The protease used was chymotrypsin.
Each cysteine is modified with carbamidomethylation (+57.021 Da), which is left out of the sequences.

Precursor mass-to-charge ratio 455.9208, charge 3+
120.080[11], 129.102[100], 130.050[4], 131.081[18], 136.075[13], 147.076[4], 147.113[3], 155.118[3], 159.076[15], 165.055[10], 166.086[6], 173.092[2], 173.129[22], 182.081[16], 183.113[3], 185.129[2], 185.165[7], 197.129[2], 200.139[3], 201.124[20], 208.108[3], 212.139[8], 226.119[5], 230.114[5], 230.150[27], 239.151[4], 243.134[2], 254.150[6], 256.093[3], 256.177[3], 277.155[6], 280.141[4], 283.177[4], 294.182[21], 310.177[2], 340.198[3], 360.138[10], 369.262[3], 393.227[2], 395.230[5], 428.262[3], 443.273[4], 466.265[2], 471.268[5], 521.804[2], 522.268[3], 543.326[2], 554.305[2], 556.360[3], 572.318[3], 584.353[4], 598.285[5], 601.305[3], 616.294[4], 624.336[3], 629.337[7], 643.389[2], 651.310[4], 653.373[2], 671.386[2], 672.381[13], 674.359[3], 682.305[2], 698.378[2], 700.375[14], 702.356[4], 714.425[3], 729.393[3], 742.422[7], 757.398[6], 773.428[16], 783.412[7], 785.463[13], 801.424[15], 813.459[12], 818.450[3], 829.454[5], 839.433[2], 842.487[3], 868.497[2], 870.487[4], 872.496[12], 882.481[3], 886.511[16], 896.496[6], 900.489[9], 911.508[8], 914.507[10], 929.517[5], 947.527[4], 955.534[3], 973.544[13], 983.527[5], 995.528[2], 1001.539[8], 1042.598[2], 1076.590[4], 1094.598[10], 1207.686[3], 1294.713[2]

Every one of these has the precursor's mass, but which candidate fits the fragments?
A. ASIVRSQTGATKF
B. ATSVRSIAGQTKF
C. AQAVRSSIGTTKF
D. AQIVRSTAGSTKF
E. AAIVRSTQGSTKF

Option A, ASIVRSQTGATKF.

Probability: 99%
Fragment assignments:
- 120.08: immonium F
- 131.08: a2
- 159.08: b2
- 166.09: y1
- 254.15: b3-H2O
- 277.16: y2-NH3
- 294.18: y2
- 395.23: y3
- 466.27: y4
- 624.34: y6
- 714.43: a7
- 742.42: b7
- 839.43: y8
- 872.50: a9
- 882.48: b9-H2O
- 900.49: b9
- 995.53: y9
- 1076.59: y10-H2O
- 1094.60: y10
- 1207.69: y11
- 1294.71: y12